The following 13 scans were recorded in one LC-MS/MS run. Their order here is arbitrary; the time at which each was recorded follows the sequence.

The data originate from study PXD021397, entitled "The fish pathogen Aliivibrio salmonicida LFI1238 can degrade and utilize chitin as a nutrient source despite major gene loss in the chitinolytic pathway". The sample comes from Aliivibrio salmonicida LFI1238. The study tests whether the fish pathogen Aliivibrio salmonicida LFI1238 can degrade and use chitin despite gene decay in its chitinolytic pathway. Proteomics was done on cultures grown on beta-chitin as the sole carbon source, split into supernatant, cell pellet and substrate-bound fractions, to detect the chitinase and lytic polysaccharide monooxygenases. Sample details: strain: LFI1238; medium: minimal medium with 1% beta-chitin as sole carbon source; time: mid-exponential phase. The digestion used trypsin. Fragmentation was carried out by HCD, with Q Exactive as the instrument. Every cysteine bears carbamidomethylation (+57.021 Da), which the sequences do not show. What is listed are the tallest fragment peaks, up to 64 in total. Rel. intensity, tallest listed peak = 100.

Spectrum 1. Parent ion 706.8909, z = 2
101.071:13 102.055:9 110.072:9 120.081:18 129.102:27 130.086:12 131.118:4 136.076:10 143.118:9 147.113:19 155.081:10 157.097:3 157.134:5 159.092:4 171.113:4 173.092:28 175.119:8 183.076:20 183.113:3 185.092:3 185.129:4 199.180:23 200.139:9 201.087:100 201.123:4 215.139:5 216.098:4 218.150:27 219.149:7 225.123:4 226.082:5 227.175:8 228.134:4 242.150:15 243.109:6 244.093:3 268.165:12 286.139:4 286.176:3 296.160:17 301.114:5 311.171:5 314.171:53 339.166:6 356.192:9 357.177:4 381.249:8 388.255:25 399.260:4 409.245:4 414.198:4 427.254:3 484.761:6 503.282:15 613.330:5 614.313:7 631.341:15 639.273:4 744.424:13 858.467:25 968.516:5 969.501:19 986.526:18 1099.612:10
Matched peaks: y1 = 147.113, y2 = 218.150, y4 = 388.255, y5 = 503.282, y6 = 631.341, y7 = 744.424, y8 = 858.467, y9 = 986.526, y10 = 1099.612, b2 = 201.087, b3 = 314.171, b4 = 427.254, y1-H2O = 129.102, y1-NH3 = 130.086, y2-H2O = 200.139, y2-NH3 = 201.123, y6-H2O = 613.330, y6-NH3 = 614.313, y9-H2O = 968.516, y9-NH3 = 969.501, y9-H2O 2+ = 484.761, b2-H2O = 183.076, b3-H2O = 296.160, b4-H2O = 409.245, a1 = 102.055, a2 = 173.092, a3 = 286.176, a4 = 399.260, internal-GI-CO = 143.118, internal-AL-CO = 157.134, internal-GI = 171.113, internal-AL = 185.129, internal-LI-CO = 199.180, internal-QD-CO = 216.098, internal-LI = 227.175, internal-NI = 228.134, internal-IQ = 242.150, internal-QN = 243.109, internal-QD = 244.093, internal-DGI = 286.139, internal-QDG = 301.114, internal-IQN = 356.192, internal-IQD = 357.177, internal-IQDG = 414.198, imm. Q = 101.071
Potential peptides:
* EALIQNIQDGIAK, 0.99
RT (min): 34.6

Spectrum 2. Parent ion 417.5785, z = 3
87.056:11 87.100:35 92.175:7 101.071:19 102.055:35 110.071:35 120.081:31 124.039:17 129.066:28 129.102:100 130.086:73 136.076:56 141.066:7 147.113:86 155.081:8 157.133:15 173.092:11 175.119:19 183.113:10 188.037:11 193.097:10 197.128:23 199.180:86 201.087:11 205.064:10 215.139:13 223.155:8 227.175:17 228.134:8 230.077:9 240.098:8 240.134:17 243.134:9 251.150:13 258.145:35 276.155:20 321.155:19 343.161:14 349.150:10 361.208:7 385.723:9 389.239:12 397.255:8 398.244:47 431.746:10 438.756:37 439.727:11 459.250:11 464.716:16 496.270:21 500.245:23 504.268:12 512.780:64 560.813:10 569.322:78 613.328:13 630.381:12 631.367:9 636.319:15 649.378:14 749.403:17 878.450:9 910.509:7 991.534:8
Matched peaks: y1 = 147.113, y2 = 276.155, y3 = 389.239, y6 2+ = 398.244, y7 = 910.509, y8 2+ = 512.780, b2 = 227.175, b7 2+ = 431.746, y1-H2O = 129.102, y1-NH3 = 130.086, y2-H2O = 258.145, y8-NH3 2+ = 504.268, y9-NH3 2+ = 560.813, a2 = 199.180, internal-LE-CO = 215.139, internal-HL-CO = 223.155, internal-LN = 228.134, internal-ND = 230.077, internal-LE = 243.134, internal-HL = 251.150, internal-LND = 343.161, imm. N = 87.056, imm. E = 102.055, imm. H = 110.071
Potential peptides:
* ILNDLRHLEK, 0.95
RT (min): 18.5

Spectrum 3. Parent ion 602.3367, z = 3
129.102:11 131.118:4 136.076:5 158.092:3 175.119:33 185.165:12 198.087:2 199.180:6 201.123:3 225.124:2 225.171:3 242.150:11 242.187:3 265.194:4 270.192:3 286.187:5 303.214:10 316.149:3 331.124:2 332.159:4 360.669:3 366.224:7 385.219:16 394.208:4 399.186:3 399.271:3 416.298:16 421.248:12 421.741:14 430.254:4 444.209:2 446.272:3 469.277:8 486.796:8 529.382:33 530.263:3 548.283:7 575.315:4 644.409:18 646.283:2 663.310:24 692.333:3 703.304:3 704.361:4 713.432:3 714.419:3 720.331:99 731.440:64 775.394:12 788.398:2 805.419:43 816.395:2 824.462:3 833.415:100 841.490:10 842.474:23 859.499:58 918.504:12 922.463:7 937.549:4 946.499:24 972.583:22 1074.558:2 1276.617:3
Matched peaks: y1 = 175.119, y2 = 303.214, y3 = 416.298, y4 = 529.382, y4 2+ = 265.194, y5 = 644.409, y6 = 731.440, y6 2+ = 366.224, y7 = 859.499, y7 2+ = 430.254, y8 = 972.583, y8 2+ = 486.796, b2 = 270.192, b3 = 385.219, b4 = 548.283, b5 = 663.310, b5 2+ = 332.159, b6 = 720.331, b6 2+ = 360.669, b7 = 833.415, b8 = 946.499, b9 = 1074.558, b11 = 1276.617, y1-NH3 = 158.092, y2-NH3 = 286.187, y3-NH3 = 399.271, y6-H2O = 713.432, y6-NH3 = 714.419, y7-H2O = 841.490, y7-NH3 = 842.474, y7-H2O 2+ = 421.248, y7-NH3 2+ = 421.741, b5-NH3 = 646.283, b6-NH3 = 703.304, b7-NH3 = 816.395, a6 = 692.333, a7 = 805.419, a8 = 918.504, internal-IQ = 242.150, internal-LK = 242.187, internal-SDI = 316.149, internal-QSD = 331.124, internal-IQSD = 444.209, imm. Y = 136.076
Potential peptides:
* RLDYDGIIQSDILKR, 0.99
RT (min): 33.4

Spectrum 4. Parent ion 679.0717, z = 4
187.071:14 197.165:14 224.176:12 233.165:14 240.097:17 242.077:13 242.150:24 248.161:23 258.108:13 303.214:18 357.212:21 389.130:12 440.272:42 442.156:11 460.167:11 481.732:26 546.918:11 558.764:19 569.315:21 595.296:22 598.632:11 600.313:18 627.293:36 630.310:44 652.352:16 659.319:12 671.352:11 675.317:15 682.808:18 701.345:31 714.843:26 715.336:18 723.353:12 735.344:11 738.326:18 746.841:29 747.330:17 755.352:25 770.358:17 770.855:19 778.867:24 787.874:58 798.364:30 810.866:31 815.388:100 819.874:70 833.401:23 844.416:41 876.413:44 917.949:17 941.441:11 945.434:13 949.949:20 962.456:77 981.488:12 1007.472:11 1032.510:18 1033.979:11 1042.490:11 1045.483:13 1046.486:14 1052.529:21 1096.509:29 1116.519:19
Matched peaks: y2 = 303.214, y3 = 440.272, y4 = 569.315, y6 = 844.416, y8 = 1045.483, y9 = 1116.519, y9 2+ = 558.764, y10 2+ = 627.293, y12 2+ = 755.352, y13 2+ = 819.874, y13 3+ = 546.918, y14 2+ = 876.413, y15 2+ = 949.949, y17 2+ = 1042.490, b3 = 357.212, b6 = 630.310, b7 = 701.345, b8 = 815.388, b9 = 962.456, b9 2+ = 481.732, y5-CH4SO = 652.352, y8-CH4SO = 981.488, y9-CH4SO = 1052.529, y10-CH4SO 2+ = 595.296, y11-NH3 2+ = 682.808, y12-CH4SO 2+ = 723.353, y12-NH3 2+ = 746.841, y13-CH4SO 2+ = 787.874, y13-H2O 2+ = 810.866, y15-CH4SO 2+ = 917.949, y15-NH3 2+ = 941.441, y17-NH3 2+ = 1033.979, b2-H2O = 224.176, b8-NH3 = 798.364, b9-NH3 = 945.434, internal-GE = 187.071, internal-EQ-H2O = 240.097, internal-EQ = 258.108, internal-DSGE = 389.130, y8 M+1 = 1046.486
Potential peptides:
* KIDSGEANFIEQQHANSQM[+15.9949]EHRK, 0.99
RT (min): 14.6

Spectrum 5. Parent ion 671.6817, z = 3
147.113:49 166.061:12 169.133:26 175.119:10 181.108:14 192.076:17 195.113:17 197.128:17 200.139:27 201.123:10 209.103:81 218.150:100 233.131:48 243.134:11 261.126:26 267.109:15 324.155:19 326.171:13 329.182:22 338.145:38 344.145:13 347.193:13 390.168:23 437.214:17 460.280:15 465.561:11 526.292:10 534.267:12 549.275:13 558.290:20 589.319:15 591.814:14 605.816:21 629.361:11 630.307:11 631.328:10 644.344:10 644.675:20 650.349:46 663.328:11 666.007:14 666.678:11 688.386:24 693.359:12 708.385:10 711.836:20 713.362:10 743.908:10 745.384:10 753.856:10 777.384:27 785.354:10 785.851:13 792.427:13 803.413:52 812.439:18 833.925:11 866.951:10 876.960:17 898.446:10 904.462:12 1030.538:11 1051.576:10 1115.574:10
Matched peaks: y1 = 147.113, y2 = 218.150, y3 = 347.193, y4 = 460.280, y5 = 589.319, y6 = 688.386, y7 = 803.413, y9 = 1030.538, y11 2+ = 644.344, y12 2+ = 708.385, y13 2+ = 743.908, y14 2+ = 812.439, y15 2+ = 876.960, b2 = 261.126, b3 = 390.168, b9 2+ = 549.275, b10 2+ = 605.816, b11 2+ = 663.328, b13 2+ = 777.384, b14 2+ = 833.925, b15 2+ = 898.446, y2-H2O = 200.139, y2-NH3 = 201.123, y3-H2O = 329.182, b2-CH4SO = 197.128, b3-CH4SO = 326.171, b5-CH4SO = 534.267, a2 = 233.131, precursor-CH4SO 3+ = 650.349, precursor-NH3 3+ = 666.007, internal-HA-CO = 181.108, internal-HA = 209.103, internal-LE = 243.134, internal-EH = 267.109, internal-EHA = 338.145, internal-DVE = 344.145
Potential peptides:
* M[+15.9949]LEHAKKENIDVEIEAK, 0.99
RT (min): 15.5

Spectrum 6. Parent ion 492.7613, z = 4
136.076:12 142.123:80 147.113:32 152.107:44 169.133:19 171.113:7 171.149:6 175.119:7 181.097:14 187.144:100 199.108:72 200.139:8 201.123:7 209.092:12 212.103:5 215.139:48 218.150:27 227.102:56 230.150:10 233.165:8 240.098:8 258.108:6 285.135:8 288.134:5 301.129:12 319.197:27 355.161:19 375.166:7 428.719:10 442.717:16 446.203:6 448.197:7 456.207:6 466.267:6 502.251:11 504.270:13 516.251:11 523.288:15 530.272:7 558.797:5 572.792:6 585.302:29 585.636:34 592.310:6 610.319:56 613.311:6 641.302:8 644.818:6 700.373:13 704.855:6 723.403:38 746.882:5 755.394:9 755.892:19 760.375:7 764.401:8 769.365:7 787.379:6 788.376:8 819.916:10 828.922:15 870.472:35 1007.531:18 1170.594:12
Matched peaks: y1 = 147.113, y2 = 218.150, y3 = 319.197, y4 = 466.267, y5 = 523.288, y6 = 610.319, y7 = 723.403, y8 = 870.472, y9 = 1007.531, y9 2+ = 504.270, y10 = 1170.594, y12 2+ = 700.373, y13 2+ = 764.401, y14 2+ = 828.922, y15 3+ = 585.302, b2 = 215.139, y2-H2O = 200.139, y2-NH3 = 201.123, y6-H2O = 592.310, y13-H2O 2+ = 755.394, y13-NH3 2+ = 755.892, y14-H2O 2+ = 819.916, a2 = 187.144, internal-TP-CO = 171.113, internal-TP-H2O = 181.097, internal-TP = 199.108, internal-PE-H2O = 209.092, internal-PE = 227.102, internal-TK = 230.150, internal-EQ-H2O = 240.098, internal-EQ = 258.108, internal-HF = 285.135, internal-YH = 301.129, internal-PEQ = 355.161, internal-YHF = 448.197, internal-TPEQ = 456.207, internal-TKYH = 530.272, imm. Y = 136.076, y15 3+ M+1 = 585.636
Potential peptides:
* LTPEQTKYHFLSGFTAK, 0.99
RT (min): 26.7

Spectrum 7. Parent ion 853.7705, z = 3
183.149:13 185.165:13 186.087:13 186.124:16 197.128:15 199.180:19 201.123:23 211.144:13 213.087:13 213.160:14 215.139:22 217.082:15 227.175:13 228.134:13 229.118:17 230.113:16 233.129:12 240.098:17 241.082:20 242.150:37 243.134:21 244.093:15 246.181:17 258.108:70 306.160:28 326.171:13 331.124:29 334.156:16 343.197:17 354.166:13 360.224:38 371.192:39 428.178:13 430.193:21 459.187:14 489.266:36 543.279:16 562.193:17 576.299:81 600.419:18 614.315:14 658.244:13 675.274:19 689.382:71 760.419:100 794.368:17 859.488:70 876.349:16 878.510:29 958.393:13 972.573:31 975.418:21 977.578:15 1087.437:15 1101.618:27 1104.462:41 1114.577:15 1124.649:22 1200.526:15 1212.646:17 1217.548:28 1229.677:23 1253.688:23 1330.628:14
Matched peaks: y2 = 246.181, y3 = 360.224, y4 = 489.266, y5 = 576.299, y6 = 689.382, y7 = 760.419, y8 = 859.488, y9 = 972.573, y10 = 1101.618, y11 = 1229.677, b2 = 186.087, b5 = 562.193, b6 = 675.274, b8 = 876.349, b9 = 975.418, b10 = 1104.462, b11 = 1217.548, b12 = 1330.628, y3-NH3 = 343.197, y11-NH3 = 1212.646, b6-NH3 = 658.244, b9-NH3 = 958.393, b10-NH3 = 1087.437, b11-NH3 = 1200.526, internal-LV-CO = 185.165, internal-LI-CO = 199.180, internal-IS = 201.123, internal-LV = 213.160, internal-EL-CO = 215.139, internal-SE = 217.082, internal-LI = 227.175, internal-VE = 229.118, internal-QE-CO = 230.113, internal-QE-H2O = 240.098, internal-IQ = 242.150, internal-EL = 243.134, internal-EN = 244.093, internal-QE = 258.108, internal-SEN = 331.124, internal-IQE = 371.192, internal-SNVE = 430.193
Potential peptides:
* ANDNM[+15.9949]ISNVELIQELVALSENVK, 0.99
RT (min): 70.0

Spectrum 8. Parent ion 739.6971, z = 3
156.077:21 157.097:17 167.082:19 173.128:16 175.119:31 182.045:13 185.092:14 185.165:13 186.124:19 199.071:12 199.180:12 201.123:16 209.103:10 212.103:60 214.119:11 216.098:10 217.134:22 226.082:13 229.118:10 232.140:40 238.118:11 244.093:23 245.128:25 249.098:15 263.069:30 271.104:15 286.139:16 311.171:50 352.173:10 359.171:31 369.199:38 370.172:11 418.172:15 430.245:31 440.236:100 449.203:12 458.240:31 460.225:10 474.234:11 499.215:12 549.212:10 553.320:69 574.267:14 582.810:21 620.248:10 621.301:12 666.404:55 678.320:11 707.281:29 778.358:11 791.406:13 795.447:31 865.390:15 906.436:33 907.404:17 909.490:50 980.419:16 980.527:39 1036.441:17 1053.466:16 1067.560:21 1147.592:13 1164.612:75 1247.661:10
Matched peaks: y1 = 175.119, y2 = 232.140, y3 = 369.199, y4 = 440.236, y5 = 553.320, y6 = 666.404, y7 = 795.447, y8 = 909.490, y9 = 980.527, y10 = 1067.560, y11 = 1164.612, y11 2+ = 582.810, b2 = 245.128, b3 = 359.171, b4 = 458.240, b5 = 621.301, b6 = 678.320, b7 = 791.406, b8 = 906.436, b9 = 1053.466, y3-NH3 = 352.173, y11-NH3 = 1147.592, b9-NH3 = 1036.441, a2 = 217.134, a4 = 430.245, internal-PS-CO = 157.097, internal-PS-H2O = 167.082, internal-PS = 185.092, internal-NV-CO = 186.124, internal-AH = 209.103, internal-PN = 212.103, internal-NV = 214.119, internal-NE-CO = 216.098, internal-NE-H2O = 226.082, internal-ID = 229.118, internal-NE = 244.093, internal-DM[+15.9949] = 263.069, internal-GID = 286.139, internal-PNV = 311.171, internal-PSAN = 370.172, internal-YGID = 449.203, internal-PNVY = 474.234, internal-PSANE = 499.215
Potential peptides:
* FPNVYGIDM[+15.9949]PSANELIAHGR, 0.98
Probably co-isolated: ISNEESISAMFDH [z=2] - y1 = 156.077, b2 = 201.123, y2 = 271.104, y3 = 418.172, y4 = 549.212, y5 = 620.248, y6 = 707.281, y8 = 907.404
RT (min): 38.4

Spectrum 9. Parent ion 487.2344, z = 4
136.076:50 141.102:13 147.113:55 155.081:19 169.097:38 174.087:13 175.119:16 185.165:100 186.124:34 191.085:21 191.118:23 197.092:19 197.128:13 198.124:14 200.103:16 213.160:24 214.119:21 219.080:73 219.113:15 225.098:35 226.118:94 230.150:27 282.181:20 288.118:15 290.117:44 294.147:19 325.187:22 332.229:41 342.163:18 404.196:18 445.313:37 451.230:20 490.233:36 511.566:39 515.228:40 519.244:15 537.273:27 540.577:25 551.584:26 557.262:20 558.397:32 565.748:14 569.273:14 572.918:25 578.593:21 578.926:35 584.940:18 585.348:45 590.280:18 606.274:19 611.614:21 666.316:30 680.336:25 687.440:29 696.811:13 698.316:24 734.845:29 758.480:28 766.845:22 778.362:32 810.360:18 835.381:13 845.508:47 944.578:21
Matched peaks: y1 = 147.113, y2 = 294.147, y8 2+ = 569.273, y10 2+ = 698.316, y11 2+ = 766.845, y11 3+ = 511.566, y12 2+ = 810.360, y12 3+ = 540.577, y13 3+ = 578.593, y14 3+ = 611.614, b2 = 213.160, b6 = 680.336, y2-CH4SO = 230.150, y8-CH4SO 2+ = 537.273, y10-CH4SO 2+ = 666.316, y11-CH4SO 2+ = 734.845, y12-CH4SO 2+ = 778.362, a2 = 185.165, imm. Y = 136.076, y13 3+ M+1 = 578.926
Potential peptides:
* IVNSHEEERFTYFM[+15.9949]K, 0.99
RT (min): 20.1

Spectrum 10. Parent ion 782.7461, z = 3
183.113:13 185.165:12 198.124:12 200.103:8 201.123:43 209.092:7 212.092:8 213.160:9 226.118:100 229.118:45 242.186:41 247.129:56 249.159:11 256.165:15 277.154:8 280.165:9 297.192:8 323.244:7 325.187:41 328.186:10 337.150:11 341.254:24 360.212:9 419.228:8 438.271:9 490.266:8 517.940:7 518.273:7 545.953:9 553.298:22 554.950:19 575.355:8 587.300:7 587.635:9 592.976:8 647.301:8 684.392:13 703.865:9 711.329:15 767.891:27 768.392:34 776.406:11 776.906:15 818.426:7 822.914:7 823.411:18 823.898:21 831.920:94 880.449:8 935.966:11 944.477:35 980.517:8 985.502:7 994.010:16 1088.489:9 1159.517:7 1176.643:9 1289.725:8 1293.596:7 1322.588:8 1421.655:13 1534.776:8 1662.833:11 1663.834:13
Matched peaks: y2 = 247.129, y3 = 360.212, y6 = 684.392, b2 = 242.186, b3 = 341.254, b5 = 575.355, b13 2+ = 703.865, b14 = 1534.776, b14 2+ = 767.891, b15 = 1662.833, b15 2+ = 831.920, b16 2+ = 880.449, b17 2+ = 944.477, b18 2+ = 994.010, y2-H2O = 229.118, b3-H2O = 323.244, b9-NH3 = 980.517, b9-H2O 2+ = 490.266, b15-H2O 2+ = 822.914, b15-NH3 2+ = 823.411, b17-NH3 2+ = 935.966, b18-NH3 2+ = 985.502, internal-VL-CO = 185.165, internal-QP-CO = 198.124, internal-AQ = 200.103, internal-VL = 213.160, internal-QP = 226.118, internal-PQV = 325.187, internal-VLD = 328.186, internal-PQVL = 438.271, internal-PQVLD = 553.298, b14 2+ M+1 = 768.392, b15 M+1 = 1663.834
Potential peptides:
* LKVYAGVEHNHSAQQPQVLDI, 0.99
RT (min): 26.2

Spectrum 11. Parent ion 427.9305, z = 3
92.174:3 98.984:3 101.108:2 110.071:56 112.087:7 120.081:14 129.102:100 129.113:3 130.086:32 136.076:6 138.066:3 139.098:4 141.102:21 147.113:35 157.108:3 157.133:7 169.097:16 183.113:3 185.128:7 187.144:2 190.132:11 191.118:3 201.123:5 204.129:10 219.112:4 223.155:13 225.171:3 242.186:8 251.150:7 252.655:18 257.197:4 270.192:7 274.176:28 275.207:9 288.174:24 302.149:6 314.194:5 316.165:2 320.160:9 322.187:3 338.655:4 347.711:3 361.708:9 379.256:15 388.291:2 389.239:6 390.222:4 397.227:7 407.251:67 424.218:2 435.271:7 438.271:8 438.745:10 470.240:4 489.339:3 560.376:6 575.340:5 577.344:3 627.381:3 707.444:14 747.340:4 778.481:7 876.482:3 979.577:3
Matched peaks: y1 = 147.113, y2 = 275.207, y3 = 388.291, y4 = 489.339, y5 = 560.376, y6 = 707.444, y7 = 778.481, y8 2+ = 438.271, b2 = 270.192, b3 = 407.251, b3 2+ = 204.129, b4 2+ = 252.655, b5 = 575.340, b5 2+ = 288.174, b6 2+ = 361.708, b7 2+ = 397.227, y1-H2O = 129.102, y1-NH3 = 130.086, y2-H2O = 257.197, b3-H2O = 389.239, b3-NH3 = 390.222, b8-H2O = 876.482, b8-H2O 2+ = 438.745, a1 = 129.113, a3 = 379.256, internal-PA-CO = 141.102, internal-PA = 169.097, internal-AF-CO = 191.118, internal-AF = 219.112, internal-LK = 242.186, internal-FAT-H2O = 302.149, internal-PAF = 316.165, internal-FAT = 320.160, imm. K = 101.108, imm. H = 110.071, imm. R-NH3 = 112.087, imm. F = 120.081
Potential peptides:
* RLHPAFATLKK, 0.99
Probably co-isolated: HIALVAHDNYK [z=3] - b2 = 251.150, b3 = 322.187, y3 = 424.218, b4 = 435.271, y6 = 747.340
RT (min): 14.8

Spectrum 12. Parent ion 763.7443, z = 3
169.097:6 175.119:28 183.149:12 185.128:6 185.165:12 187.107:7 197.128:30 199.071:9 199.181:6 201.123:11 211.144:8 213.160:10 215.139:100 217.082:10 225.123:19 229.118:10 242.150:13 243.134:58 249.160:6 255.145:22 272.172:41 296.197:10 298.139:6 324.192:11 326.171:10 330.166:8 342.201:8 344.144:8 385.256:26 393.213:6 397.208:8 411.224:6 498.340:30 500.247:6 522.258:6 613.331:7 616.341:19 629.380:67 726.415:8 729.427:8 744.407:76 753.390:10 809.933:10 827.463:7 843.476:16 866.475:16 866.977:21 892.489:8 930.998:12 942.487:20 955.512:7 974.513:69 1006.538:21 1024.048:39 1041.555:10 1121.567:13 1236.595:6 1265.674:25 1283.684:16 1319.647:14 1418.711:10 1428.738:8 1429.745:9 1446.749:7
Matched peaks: y1 = 175.119, y2 = 272.172, y3 = 385.256, y4 = 498.340, y5 = 629.380, y6 = 744.407, y7 = 843.476, y8 = 1006.538, y9 = 1121.567, y10 = 1236.595, y12 2+ = 753.390, y13 2+ = 809.933, y14 2+ = 866.475, y15 2+ = 930.998, y16 2+ = 974.513, y17 2+ = 1024.048, b2 = 243.134, b3 = 342.201, b11 = 1283.684, b12 = 1446.749, y2-NH3 = 255.145, b2-H2O = 225.123, b3-H2O = 324.192, b4-H2O = 411.224, b11-H2O = 1265.674, b12-H2O = 1428.738, a2 = 215.139, internal-VS-H2O = 169.097, internal-IP-CO = 183.149, internal-LV-CO = 185.165, internal-VS = 187.107, internal-SE-H2O = 199.071, internal-LD-CO = 201.123, internal-IP = 211.144, internal-LV = 213.160, internal-SE = 217.082, internal-LD = 229.118, internal-SEL = 330.166, internal-LDD = 344.144, internal-RLDD = 500.247, y14 2+ M+1 = 866.977, b12-H2O M+1 = 1429.745
Potential peptides:
* ELVSELLRLDDYVDMIIPR, 0.99
RT (min): 71.1

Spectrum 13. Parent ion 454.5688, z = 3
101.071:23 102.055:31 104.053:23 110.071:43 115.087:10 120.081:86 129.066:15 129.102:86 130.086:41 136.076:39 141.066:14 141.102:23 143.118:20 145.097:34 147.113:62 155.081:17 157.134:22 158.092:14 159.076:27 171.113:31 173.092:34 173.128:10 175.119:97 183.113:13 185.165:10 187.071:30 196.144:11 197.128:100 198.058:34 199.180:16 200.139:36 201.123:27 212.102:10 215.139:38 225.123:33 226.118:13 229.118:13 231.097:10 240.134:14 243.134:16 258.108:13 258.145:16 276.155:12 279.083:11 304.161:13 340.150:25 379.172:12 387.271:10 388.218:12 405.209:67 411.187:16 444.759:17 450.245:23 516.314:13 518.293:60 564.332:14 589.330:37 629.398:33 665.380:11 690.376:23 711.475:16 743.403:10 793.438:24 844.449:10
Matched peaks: y1 = 175.119, y2 = 304.161, y3 = 405.209, y4 = 518.293, y5 = 589.330, y6 = 690.376, b2 = 243.134, y1-NH3 = 158.092, y7-H2O = 743.403, y8-H2O = 844.449, b2-H2O = 225.123, b3-H2O = 340.150, b4-H2O = 411.187, a1 = 102.055, a2 = 215.139, internal-DAA = 258.108
Potential peptides:
* ELDAATATAITER, 0.99
RT (min): 26.3